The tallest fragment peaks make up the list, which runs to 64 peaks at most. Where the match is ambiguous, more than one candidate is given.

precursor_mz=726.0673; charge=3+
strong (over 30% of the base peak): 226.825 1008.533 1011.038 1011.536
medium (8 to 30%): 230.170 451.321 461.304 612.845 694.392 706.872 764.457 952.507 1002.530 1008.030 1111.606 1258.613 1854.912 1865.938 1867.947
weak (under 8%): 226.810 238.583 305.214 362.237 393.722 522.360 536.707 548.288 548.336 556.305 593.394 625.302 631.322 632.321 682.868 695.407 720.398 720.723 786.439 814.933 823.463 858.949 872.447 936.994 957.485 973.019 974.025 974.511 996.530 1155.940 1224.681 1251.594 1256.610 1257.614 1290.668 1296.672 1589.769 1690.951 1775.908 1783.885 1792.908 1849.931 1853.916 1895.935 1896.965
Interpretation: [+304.2071]-GVSFQELPIDGNAAK[+304.2071], carrying a sodium ion in place of a proton (+21.982 Da) at an undetermined site [90%]
Observed mass: 2175.180 Da
Ions assigned: 451.32 is y1, 522.36 is y2, 593.39 is y3, 764.46 is y5, 1111.61 is y8, 556.31 is y8++, 1224.68 is y9, 612.85 is y9++, 814.93 is y12++, 362.24 is b1, 461.30 is b2, 548.34 is b3, 695.41 is b4, 823.46 is b5, 952.51 is b6, 720.40 is p-NH3+++, 305.21 is tag ion

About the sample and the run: Proteins were cut into peptides with trypsin. The spectra were recorded on Orbitrap Fusion Lumos.